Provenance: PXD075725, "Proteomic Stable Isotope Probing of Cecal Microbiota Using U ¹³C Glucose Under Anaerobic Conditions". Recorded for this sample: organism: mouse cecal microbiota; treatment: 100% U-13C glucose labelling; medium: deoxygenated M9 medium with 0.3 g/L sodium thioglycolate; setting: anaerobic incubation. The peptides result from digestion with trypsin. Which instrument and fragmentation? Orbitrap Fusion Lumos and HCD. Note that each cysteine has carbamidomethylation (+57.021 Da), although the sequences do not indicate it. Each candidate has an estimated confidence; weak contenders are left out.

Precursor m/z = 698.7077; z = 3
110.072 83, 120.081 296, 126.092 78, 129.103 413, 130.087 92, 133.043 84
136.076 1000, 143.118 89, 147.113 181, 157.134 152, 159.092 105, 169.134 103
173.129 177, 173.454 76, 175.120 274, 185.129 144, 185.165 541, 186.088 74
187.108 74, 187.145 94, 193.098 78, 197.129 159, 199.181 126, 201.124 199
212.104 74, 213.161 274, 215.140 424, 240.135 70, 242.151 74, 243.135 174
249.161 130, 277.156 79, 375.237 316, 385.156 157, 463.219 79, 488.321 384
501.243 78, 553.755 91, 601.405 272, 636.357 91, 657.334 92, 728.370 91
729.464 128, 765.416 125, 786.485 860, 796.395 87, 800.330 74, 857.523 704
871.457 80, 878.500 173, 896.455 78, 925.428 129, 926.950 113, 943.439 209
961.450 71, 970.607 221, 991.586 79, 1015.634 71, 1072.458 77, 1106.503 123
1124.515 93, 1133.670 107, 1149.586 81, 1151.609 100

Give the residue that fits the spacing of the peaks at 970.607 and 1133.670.
The spacing comes out at 163.063. That corresponds to tyrosine (Y), residue mass 163.063.

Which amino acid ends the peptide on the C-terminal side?
R (arginine).

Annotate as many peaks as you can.
136.076 Y immonium, 786.485 y7, 857.523 y8, 185.165 a2, 215.140 internal IT, 488.321 y4, 375.237 y3, 175.120 y1, 213.161 b2, 601.405 y5, 970.607 y9, 943.439 b10-H2O, 201.124 internal TV, 173.129 internal TV-CO, 197.129 internal IT-H2O, 157.134 internal LA-CO, 185.129 internal LA, 249.161 internal YL-CO, 729.464 y6, 1106.503 b11-H2O, 1133.670 y10, 187.145 internal IT-CO, 1124.515 b11, 277.156 internal YL, 186.088 internal GQ, 242.151 internal QI, 961.450 b10

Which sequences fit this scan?
  VITDAGDSTTYLAGQIITVR	secure